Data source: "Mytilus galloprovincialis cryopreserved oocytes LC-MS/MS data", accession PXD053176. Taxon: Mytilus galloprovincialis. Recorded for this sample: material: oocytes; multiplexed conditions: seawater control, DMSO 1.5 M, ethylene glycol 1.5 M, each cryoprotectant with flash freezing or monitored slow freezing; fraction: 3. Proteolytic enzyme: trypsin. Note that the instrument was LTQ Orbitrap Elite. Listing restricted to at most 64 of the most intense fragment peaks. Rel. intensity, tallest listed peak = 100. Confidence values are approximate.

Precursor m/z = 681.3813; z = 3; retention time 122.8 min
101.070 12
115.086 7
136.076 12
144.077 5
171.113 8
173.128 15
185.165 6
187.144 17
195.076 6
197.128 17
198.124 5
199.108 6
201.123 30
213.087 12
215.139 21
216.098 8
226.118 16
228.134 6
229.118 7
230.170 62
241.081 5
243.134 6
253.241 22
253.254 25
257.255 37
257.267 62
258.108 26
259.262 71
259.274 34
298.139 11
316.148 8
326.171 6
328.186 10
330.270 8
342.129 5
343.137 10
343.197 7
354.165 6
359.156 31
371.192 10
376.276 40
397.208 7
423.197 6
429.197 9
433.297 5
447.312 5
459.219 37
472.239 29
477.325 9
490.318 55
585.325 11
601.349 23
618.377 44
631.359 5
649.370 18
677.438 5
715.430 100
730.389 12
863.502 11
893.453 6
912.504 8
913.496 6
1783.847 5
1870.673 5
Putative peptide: ITQEIVDISLNTPQNK(+229.16) [high, 99%]
Mods: a TMT 6/10/11-plex tag on K16
Chemical formula: C86[13C]4H153N22[15N]O30
Theoretical neutral mass: 2041.1258 Da
Error: -1.8 ppm
Backbone bonds with an ion: 9 of 15
Source protein: Uncharacterized protein (MGAL_10B092382B, A0A8B6HP92)
Location: 1064-1079
Organism: Mytilus galloprovincialis
Annotation: immonium Q at 101.070, a2 at 187.144, b2-H2O at 197.128, b2 at 215.139, tag ion at 230.170, internal-DIS-H2O at 298.139, internal-DIS at 316.148, b3-NH3 at 326.171, internal-IVD at 328.186, b3 at 343.197, internal-TQE at 359.156, internal-QEI at 371.192, y1 at 376.276, b4 at 472.239, y2 at 490.318, b5 at 585.325, y3-NH3 at 601.349, y3 at 618.377, y4 at 715.430, b8 at 912.504, y6-NH3 at 913.496